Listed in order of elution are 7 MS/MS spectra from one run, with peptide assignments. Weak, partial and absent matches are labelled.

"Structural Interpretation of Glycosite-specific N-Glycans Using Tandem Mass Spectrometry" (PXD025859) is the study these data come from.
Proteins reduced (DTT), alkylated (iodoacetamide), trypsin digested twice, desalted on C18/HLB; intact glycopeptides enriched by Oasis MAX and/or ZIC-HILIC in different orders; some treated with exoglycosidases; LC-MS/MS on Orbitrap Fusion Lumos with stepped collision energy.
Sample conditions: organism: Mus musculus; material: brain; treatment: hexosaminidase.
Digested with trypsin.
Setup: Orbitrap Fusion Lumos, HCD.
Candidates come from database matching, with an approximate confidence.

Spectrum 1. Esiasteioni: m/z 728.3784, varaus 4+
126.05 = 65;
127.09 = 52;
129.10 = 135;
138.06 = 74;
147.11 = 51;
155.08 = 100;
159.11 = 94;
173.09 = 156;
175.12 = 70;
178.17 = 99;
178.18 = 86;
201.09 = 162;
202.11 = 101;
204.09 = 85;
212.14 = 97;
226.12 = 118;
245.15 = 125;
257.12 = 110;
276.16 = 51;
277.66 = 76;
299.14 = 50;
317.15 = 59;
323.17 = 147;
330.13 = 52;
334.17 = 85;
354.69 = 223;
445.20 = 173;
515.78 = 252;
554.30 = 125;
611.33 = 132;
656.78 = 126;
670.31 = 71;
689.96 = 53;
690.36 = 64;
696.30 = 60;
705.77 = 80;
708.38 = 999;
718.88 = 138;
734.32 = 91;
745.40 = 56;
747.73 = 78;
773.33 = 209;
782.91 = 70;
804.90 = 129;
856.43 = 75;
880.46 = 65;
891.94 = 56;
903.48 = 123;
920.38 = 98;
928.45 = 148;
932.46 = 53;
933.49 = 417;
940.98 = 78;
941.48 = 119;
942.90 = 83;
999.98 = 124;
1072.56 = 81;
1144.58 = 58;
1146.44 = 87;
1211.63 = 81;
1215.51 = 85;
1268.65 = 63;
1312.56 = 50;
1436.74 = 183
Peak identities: 175.12 (y1 +R) | 554.30 (y5) | 277.66 (y5 2+) | 611.33 (y6 +G) | 708.38 (y7 +P) | 354.69 (y7 2+) | 933.49 (y9 +PQ) | 515.78 (y10 2+ +P) | 1144.58 (y12 +GG) | 1072.56 (y21 2+) | 747.73 (y22 3+ +P) | 317.15 (b3 +TSQ) | 445.20 (b4 +Q) | 940.98 (b19 2+) | 299.14 (b3-H2O) | 932.46 (b19-NH3 2+) | 226.12 (int. PAG) | 323.17 (int. PPQ) | 941.48 (b19 2+ isotope)
Peptide: TSQQPAGPPAQQRPPPQGGPPQPGPGPQR
Assignment confidence: probable, 90%
Error: +6.9 ppm
Cleavages seen: 11 of 28
Peptide ends: one end was not made by the enzyme

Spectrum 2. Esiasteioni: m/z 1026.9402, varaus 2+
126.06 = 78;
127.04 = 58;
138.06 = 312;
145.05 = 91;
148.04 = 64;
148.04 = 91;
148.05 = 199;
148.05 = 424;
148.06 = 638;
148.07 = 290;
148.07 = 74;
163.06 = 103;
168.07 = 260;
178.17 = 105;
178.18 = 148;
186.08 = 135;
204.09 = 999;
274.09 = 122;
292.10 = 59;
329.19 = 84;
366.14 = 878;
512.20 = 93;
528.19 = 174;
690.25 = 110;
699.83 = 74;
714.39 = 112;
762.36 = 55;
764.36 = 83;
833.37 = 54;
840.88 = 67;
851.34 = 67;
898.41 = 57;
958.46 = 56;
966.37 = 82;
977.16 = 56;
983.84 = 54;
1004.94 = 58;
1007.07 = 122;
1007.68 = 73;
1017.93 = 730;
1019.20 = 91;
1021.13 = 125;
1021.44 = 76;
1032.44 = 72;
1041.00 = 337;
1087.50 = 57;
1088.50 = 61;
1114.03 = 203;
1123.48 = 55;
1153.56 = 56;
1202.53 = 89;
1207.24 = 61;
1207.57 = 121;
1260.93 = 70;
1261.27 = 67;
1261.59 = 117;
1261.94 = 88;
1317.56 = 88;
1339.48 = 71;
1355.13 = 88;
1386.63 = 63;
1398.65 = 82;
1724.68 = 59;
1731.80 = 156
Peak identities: 329.19 (y3 +PGR) | 714.39 (y7) | 958.46 (y9 +ED) | 1087.50 (y10 +E) | 1202.53 (y11 +N[Deamidated]) | 1317.56 (y12 +D) | 833.37 (y15 2+ +YGK) | 851.34 (b7) | 966.37 (b8 +N[Deamidated]) | 1339.48 (b11 +EED) | 1724.68 (b15) | 1017.93 (p-H2O 2+) | 1088.50 (y10 isotope)
Peptide: EEEYGKDN[Deamidated]EEDTGLNPGR
Assignment confidence: probable, 85%
Also possible: anything else - outside chance, 15%
Error: +5.0 ppm
Cleavages seen: 7 of 17
Species: Mus musculus

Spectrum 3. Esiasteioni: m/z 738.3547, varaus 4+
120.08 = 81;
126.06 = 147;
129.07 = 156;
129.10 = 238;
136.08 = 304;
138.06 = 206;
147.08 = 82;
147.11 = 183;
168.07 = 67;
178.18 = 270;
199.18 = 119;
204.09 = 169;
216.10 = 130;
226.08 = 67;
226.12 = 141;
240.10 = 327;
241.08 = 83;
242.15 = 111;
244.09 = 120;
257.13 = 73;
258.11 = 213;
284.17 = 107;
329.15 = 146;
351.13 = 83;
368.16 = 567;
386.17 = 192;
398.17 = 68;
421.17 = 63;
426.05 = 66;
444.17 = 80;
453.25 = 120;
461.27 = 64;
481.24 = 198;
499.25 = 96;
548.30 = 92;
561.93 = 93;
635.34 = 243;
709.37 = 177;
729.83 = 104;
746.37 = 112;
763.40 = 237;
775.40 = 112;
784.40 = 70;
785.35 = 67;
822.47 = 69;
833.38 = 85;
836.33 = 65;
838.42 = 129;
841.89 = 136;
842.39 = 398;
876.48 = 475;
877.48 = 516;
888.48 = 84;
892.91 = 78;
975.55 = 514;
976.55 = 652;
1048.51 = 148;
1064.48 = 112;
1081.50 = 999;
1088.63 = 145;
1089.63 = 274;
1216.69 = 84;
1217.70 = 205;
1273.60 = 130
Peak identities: 147.11 (y1 +K) | 284.17 (y2 +H) | 784.40 (y7) | 729.83 (y14 2+) | 842.39 (y16 2+ +PQ) | 561.93 (y16 3+) | 892.91 (y17 2+ +T) | 775.40 (b6) | 129.10 (y1-H2O) | 709.37 (y6-H2O) | 785.35 (y15-NH3 2+) | 833.38 (y16-H2O 2+) | 199.18 (a2) | 136.08 (immonium Y)
Peptide: ILQEYQVQYTPQGDSDDGKGN[Deamidated]QTVHK picked at isotope +1
Assignment confidence: probable, 85%
Also possible: anything else - outside chance, 15%
Cleavages seen: 7 of 25
Species: Mus musculus

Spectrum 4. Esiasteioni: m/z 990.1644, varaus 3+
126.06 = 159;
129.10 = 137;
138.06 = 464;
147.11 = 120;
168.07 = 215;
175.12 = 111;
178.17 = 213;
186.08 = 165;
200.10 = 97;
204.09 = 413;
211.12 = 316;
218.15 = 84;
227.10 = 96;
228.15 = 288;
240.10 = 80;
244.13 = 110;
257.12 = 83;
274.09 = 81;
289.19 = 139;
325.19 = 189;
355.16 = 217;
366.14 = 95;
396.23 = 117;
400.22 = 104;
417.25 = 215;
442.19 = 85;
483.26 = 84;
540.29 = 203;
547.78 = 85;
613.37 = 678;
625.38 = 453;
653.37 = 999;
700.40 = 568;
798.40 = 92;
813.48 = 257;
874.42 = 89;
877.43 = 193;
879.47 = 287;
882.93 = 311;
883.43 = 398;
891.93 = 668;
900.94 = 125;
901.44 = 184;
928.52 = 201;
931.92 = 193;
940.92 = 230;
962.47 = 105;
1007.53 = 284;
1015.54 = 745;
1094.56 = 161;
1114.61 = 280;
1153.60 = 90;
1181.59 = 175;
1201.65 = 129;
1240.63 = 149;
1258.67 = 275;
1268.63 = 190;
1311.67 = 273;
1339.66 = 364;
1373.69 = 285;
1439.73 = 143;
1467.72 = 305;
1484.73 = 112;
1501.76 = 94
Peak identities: 147.11 (y1 +K) | 218.15 (y2 +A) | 289.19 (y3 +A) | 417.25 (y4 +Q) | 613.37 (y6 +PV) | 700.40 (y7 +S) | 813.48 (y8 +I) | 928.52 (y9 +D) | 1015.54 (y10 +S) | 1114.61 (y11 +V) | 1201.65 (y12 +S) | 1258.67 (y13 +G) | 228.15 (b2 +AR) | 540.29 (b5 +PSQ) | 653.37 (b6 +L) | 879.47 (b8 +PE) | 1007.53 (b9 +Q) | 1094.56 (b10 +S) | 547.78 (b10 2+) | 1181.59 (b11 +S) | 1268.63 (b12 +S) | 1339.66 (b13 +A) | 1467.72 (b14 +Q) | 129.10 (y1-H2O) | 400.22 (y4-NH3) | 1439.73 (y28-H2O 2+) | 211.12 (b2-NH3) | 625.38 (a6) | 1153.60 (a11) | 1240.63 (a12) | 1311.67 (a13) | 200.10 (int. AQ) | 227.10 (int. PE) | 244.13 (int. GSV) | 257.12 (int. QQ) | 325.19 (int. PVQ) | 355.16 (int. PEQ) | 396.23 (int. PVQA) | 442.19 (int. PEQS)
Peptide: ARPSQLPEQSSSAQQNGSVSDISPVQAAK picked at isotope +1
Assignment confidence: probable, 90%
Cleavages seen: 22 of 28

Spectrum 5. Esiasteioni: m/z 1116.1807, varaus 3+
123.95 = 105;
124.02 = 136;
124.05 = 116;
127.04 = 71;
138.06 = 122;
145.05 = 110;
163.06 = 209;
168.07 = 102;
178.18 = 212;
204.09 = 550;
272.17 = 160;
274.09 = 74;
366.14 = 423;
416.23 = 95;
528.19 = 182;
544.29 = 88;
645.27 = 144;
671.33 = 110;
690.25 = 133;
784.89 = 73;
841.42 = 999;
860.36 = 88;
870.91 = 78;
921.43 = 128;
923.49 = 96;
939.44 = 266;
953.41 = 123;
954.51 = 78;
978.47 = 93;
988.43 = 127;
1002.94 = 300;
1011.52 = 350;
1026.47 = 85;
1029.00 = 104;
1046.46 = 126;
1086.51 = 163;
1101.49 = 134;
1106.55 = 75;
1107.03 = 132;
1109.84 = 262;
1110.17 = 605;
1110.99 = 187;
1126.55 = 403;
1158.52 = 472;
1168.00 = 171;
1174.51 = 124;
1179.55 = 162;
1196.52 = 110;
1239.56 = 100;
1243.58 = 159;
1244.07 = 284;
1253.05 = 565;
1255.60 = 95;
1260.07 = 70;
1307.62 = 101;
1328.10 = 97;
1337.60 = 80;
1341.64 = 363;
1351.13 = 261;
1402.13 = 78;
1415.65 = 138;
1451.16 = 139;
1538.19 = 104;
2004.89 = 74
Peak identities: 272.17 (y2 +PR) | 416.23 (y4 +GS) | 544.29 (y5 +Q) | 841.42 (y8 +PAE) | 954.51 (y9 +L) | 1011.52 (y10 +G) | 1126.55 (y11 +N[Deamidated]) | 1341.64 (y13 +SQ) | 671.33 (y13 2+) | 784.89 (y15 2+ +QV) | 870.91 (y17 2+ +GD) | 978.47 (y19 2+ +SK) | 1029.00 (y20 2+ +T) | 1086.51 (y21 2+ +D) | 1179.55 (y22 2+ +W) | 1243.58 (y23 2+ +Q) | 1307.62 (y24 2+ +Q) | 1351.13 (y25 2+ +S) | 1415.65 (y26 2+ +E) | 1451.16 (y27 2+ +A) | 645.27 (b6) | 860.36 (b8 +SQ) | 988.43 (b9 +Q) | 1174.51 (b10 +W) | 953.41 (b17 2+) | 2004.89 (b18 +V) | 1002.94 (b18 2+) | 1046.46 (b19 2+ +S) | 1168.00 (b21 2+ +QN[Deamidated]) | 1196.52 (b22 2+ +G) | 1253.05 (b23 2+ +L) | 1101.49 (b20-H2O 2+) | 1328.10 (b25-H2O 2+) | 1109.84 (p-H2O 3+) | 1110.17 (p-NH3 3+) | 1244.07 (y23 2+ isotope)
Peptide: VSEEAESQQWDTSKGDQVSQN[Deamidated]GLPAEQGSPR picked at isotope +1
Assignment confidence: probable, 90%
Cleavages seen: 21 of 30
Species: Mus musculus

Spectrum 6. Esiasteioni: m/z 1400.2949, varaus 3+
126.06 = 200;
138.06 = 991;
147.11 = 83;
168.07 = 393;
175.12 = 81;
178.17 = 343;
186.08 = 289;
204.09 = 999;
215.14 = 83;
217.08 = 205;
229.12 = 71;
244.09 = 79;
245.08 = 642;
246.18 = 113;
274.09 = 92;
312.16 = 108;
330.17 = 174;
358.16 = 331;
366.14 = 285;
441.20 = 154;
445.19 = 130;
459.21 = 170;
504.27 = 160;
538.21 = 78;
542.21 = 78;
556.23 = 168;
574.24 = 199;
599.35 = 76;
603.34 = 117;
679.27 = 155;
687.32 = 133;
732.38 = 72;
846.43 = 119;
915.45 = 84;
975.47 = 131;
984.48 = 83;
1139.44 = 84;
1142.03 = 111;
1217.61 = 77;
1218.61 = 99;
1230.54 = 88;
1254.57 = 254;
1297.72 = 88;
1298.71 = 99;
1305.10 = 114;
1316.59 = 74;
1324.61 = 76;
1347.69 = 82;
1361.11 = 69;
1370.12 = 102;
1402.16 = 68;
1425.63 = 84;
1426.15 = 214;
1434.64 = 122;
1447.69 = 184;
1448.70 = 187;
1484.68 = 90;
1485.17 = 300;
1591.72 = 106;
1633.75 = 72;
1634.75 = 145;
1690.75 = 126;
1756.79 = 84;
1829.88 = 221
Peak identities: 147.11 (y1 +K) | 246.18 (y2 +V) | 504.27 (y4 +EE) | 603.34 (y5 +V) | 732.38 (y6 +E) | 846.43 (y7 +N) | 975.47 (y8 +E) | 1217.61 (y10 +NK) | 1447.69 (y12 +TE) | 1633.75 (y14 +AD) | 1829.88 (y16 +PV) | 915.45 (y16 2+) | 1254.57 (y22 2+) | 1305.10 (y23 2+ +T) | 1484.68 (y26 2+ +TEE) | 1634.75 (y29 2+ +SNV) | 245.08 (b2 +DE) | 358.16 (b3 +L) | 459.21 (b4 +T) | 574.24 (b5 +D) | 687.32 (b6 +L) | 1230.54 (b11) | 1361.11 (y24-NH3 2+) | 1425.63 (y25-NH3 2+) | 441.20 (b4-H2O) | 556.23 (b5-H2O) | 217.08 (a2) | 330.17 (a3) | 215.14 (int. LT) | 229.12 (int. DL) | 244.09 (int. DQ) | 445.19 (int. TDLD) | 542.21 (int. PEGEE) | 679.27 (int. PEGEEH) | 1218.61 (y10 isotope) | 1448.70 (y12 isotope)
Peptide: DELTDLDQSNVTEETPEGEEHPVADTENKENEVEEVK picked at isotope +1
Assignment confidence: uncertain, 50%
Also possible: anything else - uncertain, 50%

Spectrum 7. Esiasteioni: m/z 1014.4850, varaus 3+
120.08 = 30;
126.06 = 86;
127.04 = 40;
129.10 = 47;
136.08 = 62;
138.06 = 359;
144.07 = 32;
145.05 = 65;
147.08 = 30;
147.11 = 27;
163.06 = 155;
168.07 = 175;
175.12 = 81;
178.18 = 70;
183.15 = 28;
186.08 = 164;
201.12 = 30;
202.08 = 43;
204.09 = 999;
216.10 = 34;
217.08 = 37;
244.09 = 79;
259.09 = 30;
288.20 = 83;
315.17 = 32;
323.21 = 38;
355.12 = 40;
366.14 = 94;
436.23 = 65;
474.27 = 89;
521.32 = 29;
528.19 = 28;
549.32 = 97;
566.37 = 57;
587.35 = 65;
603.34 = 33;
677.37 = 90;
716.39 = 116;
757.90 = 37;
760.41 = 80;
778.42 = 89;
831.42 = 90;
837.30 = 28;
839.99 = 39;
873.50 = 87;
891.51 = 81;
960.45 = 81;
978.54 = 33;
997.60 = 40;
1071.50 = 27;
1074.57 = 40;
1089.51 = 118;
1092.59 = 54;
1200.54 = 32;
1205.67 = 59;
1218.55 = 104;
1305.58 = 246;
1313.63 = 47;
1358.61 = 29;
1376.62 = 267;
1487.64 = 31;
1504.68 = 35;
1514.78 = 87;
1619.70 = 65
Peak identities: 175.12 (y1 +R) | 288.20 (y2 +L) | 474.27 (y4 +GE) | 587.35 (y5 +L) | 716.39 (y6 +E) | 831.42 (y7 +D) | 1089.51 (y9 +EE) | 1218.55 (y10 +E) | 1305.58 (y11 +S) | 1376.62 (y12 +A) | 1504.68 (y13 +Q) | 1619.70 (y14 +N[Deamidated]) | 436.23 (b4) | 549.32 (b5 +L) | 677.37 (b6 +Q) | 778.42 (b7 +T) | 891.51 (b8 +I) | 978.54 (b9 +S) | 1092.59 (b10 +N) | 1205.67 (b11 +L) | 603.34 (b11 2+) | 1071.50 (y9-H2O) | 1200.54 (y10-H2O) | 1358.61 (y12-H2O) | 1487.64 (y13-NH3) | 760.41 (b7-H2O) | 873.50 (b8-H2O) | 1074.57 (b10-H2O) | 521.32 (a5) | 201.12 (int. IS) | 202.08 (int. SN) | 216.10 (int. N[Deamidated]Q-CO) | 217.08 (int. SE) | 244.09 (int. N[Deamidated]Q) | 259.09 (int. EE) | 315.17 (int. ISN)
Peptide: AVQHLQTISNLSEN[Deamidated]QASEEEDELGELR picked at isotope +1
Assignment confidence: probable, 85%
Also possible: anything else - outside chance, 15%
Cleavages seen: 20 of 26
Species: Mus musculus